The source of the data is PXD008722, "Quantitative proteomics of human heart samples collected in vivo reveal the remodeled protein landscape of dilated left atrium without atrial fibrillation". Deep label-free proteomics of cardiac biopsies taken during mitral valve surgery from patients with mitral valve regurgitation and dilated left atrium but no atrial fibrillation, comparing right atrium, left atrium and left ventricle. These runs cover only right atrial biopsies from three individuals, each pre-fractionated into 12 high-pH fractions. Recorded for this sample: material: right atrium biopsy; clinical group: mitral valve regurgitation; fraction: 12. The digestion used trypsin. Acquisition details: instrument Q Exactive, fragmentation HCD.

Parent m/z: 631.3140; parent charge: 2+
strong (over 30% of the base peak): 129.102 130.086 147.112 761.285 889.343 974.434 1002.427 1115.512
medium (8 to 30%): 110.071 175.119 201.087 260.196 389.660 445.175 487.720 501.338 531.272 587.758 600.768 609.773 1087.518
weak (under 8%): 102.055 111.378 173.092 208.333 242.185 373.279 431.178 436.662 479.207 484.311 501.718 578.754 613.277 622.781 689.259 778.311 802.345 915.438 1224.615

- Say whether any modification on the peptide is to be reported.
  Yes, the peptide has carbamidomethylation on C5.

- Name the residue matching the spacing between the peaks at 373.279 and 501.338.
  The separation is 128.059, consistent with glutamine (Q) at residue mass 128.059.

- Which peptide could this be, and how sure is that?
  AEERC(+57.02)DQLIK
Probability: 0.99

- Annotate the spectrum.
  [(102.055, "imm E"), (129.102, "y1-18"), (130.086, "y1-17"), (147.112, "y1"), (173.092, "a2"), (201.087, "b2"), (242.185, "y2-18"), (260.196, "y2"), (373.279, "y3"), (436.662, "b7-17^2"), (445.175, "b7^2"), (484.311, "y4-17"), (501.338, "y4"), (501.718, "b8^2"), (531.272, "y8^2"), (761.285, "b6"), (889.343, "b7"), (974.434, "a8"), (1002.427, "b8"), (1087.518, "a9"), (1115.512, "b9")]

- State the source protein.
  Myosin-2 (MYH2, Q9UKX2), residues 907 to 916 (not unique: other genes encoding it, 5).